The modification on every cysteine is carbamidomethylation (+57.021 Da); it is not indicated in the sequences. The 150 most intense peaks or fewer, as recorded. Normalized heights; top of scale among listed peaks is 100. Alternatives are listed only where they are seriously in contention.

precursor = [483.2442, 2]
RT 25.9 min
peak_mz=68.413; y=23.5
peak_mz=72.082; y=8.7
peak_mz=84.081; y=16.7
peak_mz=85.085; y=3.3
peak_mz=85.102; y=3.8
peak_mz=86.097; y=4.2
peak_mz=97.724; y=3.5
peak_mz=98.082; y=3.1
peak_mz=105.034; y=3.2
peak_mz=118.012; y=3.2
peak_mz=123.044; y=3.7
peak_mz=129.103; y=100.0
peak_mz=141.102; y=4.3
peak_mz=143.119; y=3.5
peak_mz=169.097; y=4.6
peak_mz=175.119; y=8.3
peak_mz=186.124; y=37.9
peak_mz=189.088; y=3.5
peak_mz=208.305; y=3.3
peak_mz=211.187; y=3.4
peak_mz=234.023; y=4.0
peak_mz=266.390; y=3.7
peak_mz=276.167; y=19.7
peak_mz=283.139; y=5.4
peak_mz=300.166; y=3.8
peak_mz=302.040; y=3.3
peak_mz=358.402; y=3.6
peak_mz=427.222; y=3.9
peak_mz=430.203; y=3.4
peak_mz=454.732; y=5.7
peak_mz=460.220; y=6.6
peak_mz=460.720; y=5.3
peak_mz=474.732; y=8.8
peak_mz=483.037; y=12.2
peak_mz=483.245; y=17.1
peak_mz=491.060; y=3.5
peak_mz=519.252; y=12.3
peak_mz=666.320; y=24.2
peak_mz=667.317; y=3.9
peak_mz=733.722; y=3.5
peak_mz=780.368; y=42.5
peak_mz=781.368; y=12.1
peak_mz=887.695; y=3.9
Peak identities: 175.119 y1, 276.167 y2, 519.252 y4, 666.320 y5, 780.368 y6, 454.732 y7^2+, 186.124 b2, 300.166 b3, 169.097 b2-17, 283.139 b3-17, 430.203 b4-17, 474.732 precursor-17^2+, 483.245 precursor^2+, 84.081 K-17 immonium, 85.085 K-17 immonium isotope, 667.317 y5 isotope, 781.368 y6 isotope
Matches:
- GKNFNETR, probability 0.99
PTMs: none; Precursor mass error: +1.2 ppm; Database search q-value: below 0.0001; Source protein: L-threonine dehydratase catabolic TdcB (tdcB, Q99U50); Taxon: Staphylococcus aureus; Residues whose order the peaks leave open: N5-E6

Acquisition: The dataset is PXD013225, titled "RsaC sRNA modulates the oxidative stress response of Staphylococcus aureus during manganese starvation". The origin of the sample is Staphylococcus aureus. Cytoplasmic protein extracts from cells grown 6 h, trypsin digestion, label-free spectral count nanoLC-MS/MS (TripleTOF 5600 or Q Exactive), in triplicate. Conditions of this sample: material: cytoplasmic proteins; method: label-free nanoLC-MS/MS. Proteolysis was carried out with trypsin.